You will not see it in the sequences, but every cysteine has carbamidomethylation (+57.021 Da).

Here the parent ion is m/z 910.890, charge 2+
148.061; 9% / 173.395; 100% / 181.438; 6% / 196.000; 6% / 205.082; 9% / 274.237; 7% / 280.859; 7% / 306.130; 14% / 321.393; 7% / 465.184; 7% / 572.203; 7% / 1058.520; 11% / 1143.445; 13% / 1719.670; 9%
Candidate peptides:
#1 MAFDAFMEEASSVVTGE (prob. 90%)
Modified residues: none; Elemental formula: C78H117N17O29S2; Matched intensity: 25%; Cleavages seen: 5 of 16; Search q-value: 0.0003; Protein's organism: Ferrimicrobium acidiphilum; Neutral mass: 1819.765 Da
Assignments:
148.061	y1
205.082	y2
306.130	y3
465.184	b4
1143.445	b10

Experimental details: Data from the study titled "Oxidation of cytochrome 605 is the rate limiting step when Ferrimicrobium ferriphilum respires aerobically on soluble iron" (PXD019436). Sampled organism(s): Ferrimicrobium acidiphilum DSM 19497. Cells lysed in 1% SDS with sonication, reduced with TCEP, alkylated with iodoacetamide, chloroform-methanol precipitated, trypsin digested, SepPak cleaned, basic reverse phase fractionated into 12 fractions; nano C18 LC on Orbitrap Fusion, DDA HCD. Experimental condition: run type: fraction series; strain: DSM 19497; material: cells; fraction: basic reverse phase fraction 10. Digest: trypsin. Instrument: Orbitrap Fusion, HCD.